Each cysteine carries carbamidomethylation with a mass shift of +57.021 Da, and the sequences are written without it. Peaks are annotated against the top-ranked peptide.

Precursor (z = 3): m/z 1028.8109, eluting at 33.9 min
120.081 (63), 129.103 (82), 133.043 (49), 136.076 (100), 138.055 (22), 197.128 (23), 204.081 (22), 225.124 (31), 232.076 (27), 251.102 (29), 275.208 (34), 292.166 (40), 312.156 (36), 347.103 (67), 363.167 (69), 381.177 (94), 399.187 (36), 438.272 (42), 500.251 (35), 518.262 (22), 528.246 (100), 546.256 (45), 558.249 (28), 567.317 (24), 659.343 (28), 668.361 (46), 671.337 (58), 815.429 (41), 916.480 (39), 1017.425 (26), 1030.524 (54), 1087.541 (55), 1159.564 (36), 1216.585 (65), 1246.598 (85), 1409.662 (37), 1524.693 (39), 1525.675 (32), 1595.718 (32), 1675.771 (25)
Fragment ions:
120.08  imm F
129.10  y1-H2O
133.04  imm C(cam)
136.08  imm Y
197.13  a2
204.08  internal CA-CO
225.12  b2
232.08  internal CA
251.10  internal YS
275.21  y2
292.17  internal YK
312.16  b3
347.10  internal CAD
363.17  internal NTF
381.18  b4-H2O
399.19  b4
438.27  y3
518.26  a5
528.25  b5-H2O
546.26  b5
567.32  y4
659.34  b6
668.36  y5
815.43  y6
916.48  y7
1030.52  y8
1087.54  b10
1159.56  y9
1216.59  b11
1246.60  y10
1409.66  y11
1524.69  y12
1595.72  y13
1675.77  b15
Top hit: (-18.01)-ELSSFIDKGQELCADYSENTFTEYKK (leaning, 75%)

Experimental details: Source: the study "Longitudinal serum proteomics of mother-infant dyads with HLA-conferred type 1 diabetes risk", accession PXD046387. In terms of species, the sample is from Homo sapiens. The sample: material: serum; clinical group: HLA-conferred type 1 diabetes risk; time: time of delivery. Proteolysis: trypsin. The peptide ions were fragmented by HCD; the mass spectrometer was Q Exactive HF.